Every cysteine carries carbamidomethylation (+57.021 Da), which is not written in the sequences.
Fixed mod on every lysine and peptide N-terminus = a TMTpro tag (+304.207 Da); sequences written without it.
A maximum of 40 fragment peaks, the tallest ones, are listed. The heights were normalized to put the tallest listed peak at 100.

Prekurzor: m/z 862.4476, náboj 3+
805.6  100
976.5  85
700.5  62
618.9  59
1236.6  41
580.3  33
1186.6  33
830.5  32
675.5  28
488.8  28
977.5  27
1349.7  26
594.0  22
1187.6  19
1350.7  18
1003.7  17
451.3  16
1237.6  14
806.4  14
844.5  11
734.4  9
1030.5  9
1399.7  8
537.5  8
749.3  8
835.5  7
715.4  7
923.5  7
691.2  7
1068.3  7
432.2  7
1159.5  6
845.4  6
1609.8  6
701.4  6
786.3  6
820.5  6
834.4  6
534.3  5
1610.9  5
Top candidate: NDSQNLPIYPSEDDIEK
Conf.: 99%
Formula: C100[13C]14H179N23[15N]4O40; Monoisotopic mass: 2584.3154 Da; Precursor error: +2.2 ppm; Matched intensity: 84%; Bonds covered: 9 of 16; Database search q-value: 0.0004; Protein match: Oxygen-regulated protein 1 (RP1, P56715); Protein positions: 305-321; Protein's organism: Homo sapiens; Measured neutral mass: 2584.321 Da
Marked peaks: b5^2 432.2, y1 451.3, b6^2 488.8, b2 534.3, y2 580.3, b8^2 594.0, y8^2 618.9, b9^2 675.5, y9-18^2 691.2, y9^2 700.5, b4 749.3, y11^2 805.6, y5 923.5, b6 976.5, b6+i 977.5, b15^2 1003.7, b16^2 1068.3, b8 1186.6, b8+i 1187.6, y8 1236.6, y8+i 1237.6, b9 1349.7, b9+i 1350.7, y9 1399.7, y11 1609.8, y11+i 1610.9

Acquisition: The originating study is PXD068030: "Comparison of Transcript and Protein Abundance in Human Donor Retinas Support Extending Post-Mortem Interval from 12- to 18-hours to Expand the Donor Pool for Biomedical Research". In terms of species, the sample is from Homo sapiens. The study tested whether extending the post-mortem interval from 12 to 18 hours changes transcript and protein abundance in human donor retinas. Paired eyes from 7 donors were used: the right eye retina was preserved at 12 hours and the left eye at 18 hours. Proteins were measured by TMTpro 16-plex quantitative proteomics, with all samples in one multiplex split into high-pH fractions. Digestion protease: trypsin. MS2 spectra: CID, acquired on Orbitrap Eclipse. The fragment scans are low resolution (about ±0.5 m/z).